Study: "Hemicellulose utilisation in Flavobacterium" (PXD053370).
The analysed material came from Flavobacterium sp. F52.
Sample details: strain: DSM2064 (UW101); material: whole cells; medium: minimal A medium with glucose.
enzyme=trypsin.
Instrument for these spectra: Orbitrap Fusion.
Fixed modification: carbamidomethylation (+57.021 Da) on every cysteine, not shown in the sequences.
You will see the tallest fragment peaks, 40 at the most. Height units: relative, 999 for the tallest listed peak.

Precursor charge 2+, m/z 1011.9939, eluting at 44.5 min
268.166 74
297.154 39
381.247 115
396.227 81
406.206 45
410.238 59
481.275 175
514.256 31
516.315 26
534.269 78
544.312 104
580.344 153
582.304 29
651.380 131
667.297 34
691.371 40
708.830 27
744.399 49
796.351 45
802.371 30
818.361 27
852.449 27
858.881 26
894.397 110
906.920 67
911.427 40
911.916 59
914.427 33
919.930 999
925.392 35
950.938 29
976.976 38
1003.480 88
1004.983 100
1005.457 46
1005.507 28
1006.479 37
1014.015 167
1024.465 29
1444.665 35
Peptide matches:
* ALPQAVANSFVEMMQMQK - 0.99
Mods: none
Formula: C87H143N23O26S3
Calculated mass: 2021.9737 Da
Error: -0.2 ppm
Share of listed intensity explained: 56%
From protein: N-succinylornithine carbamoyltransferase (argF', A0ABY0LRH9)
Protein positions: 180-197
Fragment annotation: 406.206 is y3 | 534.269 is y4 | 796.351 is y6 | 925.392 is y7 | 1024.465 is y8 | 919.930 is y16++ | 410.238 is b4 | 481.275 is b5 | 580.344 is b6 | 651.380 is b7 | 852.449 is b9 | 1003.480 is precursor-NH3++ | 297.154 is PQA internal